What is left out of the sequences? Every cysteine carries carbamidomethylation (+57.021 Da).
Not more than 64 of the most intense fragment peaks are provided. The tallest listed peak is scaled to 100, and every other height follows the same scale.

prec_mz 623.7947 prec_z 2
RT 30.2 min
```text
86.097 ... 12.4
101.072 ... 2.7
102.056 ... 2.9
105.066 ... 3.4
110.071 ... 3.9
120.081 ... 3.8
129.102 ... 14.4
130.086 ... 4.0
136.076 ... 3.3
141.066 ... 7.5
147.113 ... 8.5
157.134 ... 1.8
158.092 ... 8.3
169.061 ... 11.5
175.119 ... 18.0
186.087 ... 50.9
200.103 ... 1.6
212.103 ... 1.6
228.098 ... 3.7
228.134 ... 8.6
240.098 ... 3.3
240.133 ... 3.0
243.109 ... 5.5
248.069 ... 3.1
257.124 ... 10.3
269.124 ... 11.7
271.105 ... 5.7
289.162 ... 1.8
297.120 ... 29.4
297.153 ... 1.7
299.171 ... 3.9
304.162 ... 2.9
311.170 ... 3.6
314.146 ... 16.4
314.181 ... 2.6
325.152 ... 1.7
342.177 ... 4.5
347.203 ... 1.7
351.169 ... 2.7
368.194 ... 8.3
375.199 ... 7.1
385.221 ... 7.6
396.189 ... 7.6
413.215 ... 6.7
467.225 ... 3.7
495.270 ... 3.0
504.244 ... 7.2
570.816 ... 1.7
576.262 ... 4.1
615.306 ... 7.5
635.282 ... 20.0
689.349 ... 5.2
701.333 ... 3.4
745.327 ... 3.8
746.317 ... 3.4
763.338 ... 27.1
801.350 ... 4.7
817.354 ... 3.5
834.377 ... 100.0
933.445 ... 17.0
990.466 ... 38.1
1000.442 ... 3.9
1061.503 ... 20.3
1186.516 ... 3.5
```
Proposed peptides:
* ANAGVAQMEAER (99%)
Matched intensity: 75%
Backbone bonds with an ion: 10 of 11
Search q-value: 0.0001
From protein: DNA polymerase III subunit delta (holA, A0ABX6EGU3)
Protein positions: 319-330
Neutral mass: 1245.575 Da
Assignments: {"y7": 834.377, "b2": 186.087, "y9": 990.466, "b4-NH3": 297.120, "y6": 763.338, "y10": 1061.503, "y5": 635.282, "y1": 175.119, "y8": 933.445, "b4": 314.146, "b2-NH3": 169.061, "b3": 257.124, "int AGV": 228.134, "a2": 158.092, "a5": 385.221, "b5-NH3": 396.189, "y4": 504.244, "y3": 375.199, "b5": 413.215, "int NAG": 243.109, "int NAGV": 342.177, "int VAQ": 299.171, "y6-H2O": 745.327, "y8^2": 467.225, "y7-NH3": 817.354, "y6-NH3": 746.317, "b3-NH3": 240.098, "y2": 304.162, "E immonium": 102.056, "Q immonium": 101.072, "int AQ": 200.103}

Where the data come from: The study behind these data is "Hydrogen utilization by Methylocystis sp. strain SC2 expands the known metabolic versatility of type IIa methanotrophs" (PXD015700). Taxon: Methylocystis hydrogenophila. The sample: strain: SC2; material: cells. The proteins underwent trypsin digestion. Instrument = Q Exactive.